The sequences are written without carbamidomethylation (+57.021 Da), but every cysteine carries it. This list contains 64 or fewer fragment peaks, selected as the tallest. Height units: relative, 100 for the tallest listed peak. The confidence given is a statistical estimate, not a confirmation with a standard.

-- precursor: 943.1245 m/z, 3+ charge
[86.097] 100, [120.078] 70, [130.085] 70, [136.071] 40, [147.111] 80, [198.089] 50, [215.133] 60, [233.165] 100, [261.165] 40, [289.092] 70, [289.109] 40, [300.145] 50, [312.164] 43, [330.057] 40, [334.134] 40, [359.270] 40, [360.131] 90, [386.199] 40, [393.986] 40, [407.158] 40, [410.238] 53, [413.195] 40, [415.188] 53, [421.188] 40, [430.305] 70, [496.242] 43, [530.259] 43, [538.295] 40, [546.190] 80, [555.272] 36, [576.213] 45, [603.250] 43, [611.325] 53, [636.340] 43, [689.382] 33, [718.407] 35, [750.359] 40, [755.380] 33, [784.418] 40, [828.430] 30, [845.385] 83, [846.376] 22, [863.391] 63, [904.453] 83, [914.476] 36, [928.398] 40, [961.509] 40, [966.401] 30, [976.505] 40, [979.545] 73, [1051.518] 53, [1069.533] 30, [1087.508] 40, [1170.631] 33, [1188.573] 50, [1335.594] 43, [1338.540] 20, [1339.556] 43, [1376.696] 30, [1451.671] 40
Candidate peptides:
  LFCTLGGNIETVAIDGDFDACQALVK: 90%
Mods: only the fixed ones | Formula: C123H195N31O41S2 | Share of listed intensity explained: 36% | Cleavages seen: 9 of 25 | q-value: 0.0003 | Protein match: Threonine synthase (thrC, P00934) | Location: 169-194 | Taxon: Escherichia coli | Measured neutral mass: 2826.352 Da | Order taken from the database: L1-F2, T4-I9, E10-A13, I14-D17, D19-Q22, L24-V25
Peaks accounted for:
147.111 → y1 +K
359.270 → y3 +LV
430.305 → y4 +A
904.453 → y8
1051.518 → y9 +F
1451.671 → y13
261.165 → b2 +LF
421.188 → b3 +C
976.505 → b9
1376.696 → b13
130.085 → y1-NH3
845.385 → b8-H2O
846.376 → b8-NH3
1087.508 → b10-H2O
1188.573 → b11-H2O
233.165 → a2
86.097 → imm(L/I)
120.078 → imm(F)

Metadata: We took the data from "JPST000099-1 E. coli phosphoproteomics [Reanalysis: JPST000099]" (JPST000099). The sample analysed here came from Escherichia coli. Sample conditions: extract: phosphopeptide enrichment. Protein digestion was performed with trypsin. Measured on TripleTOF 5600.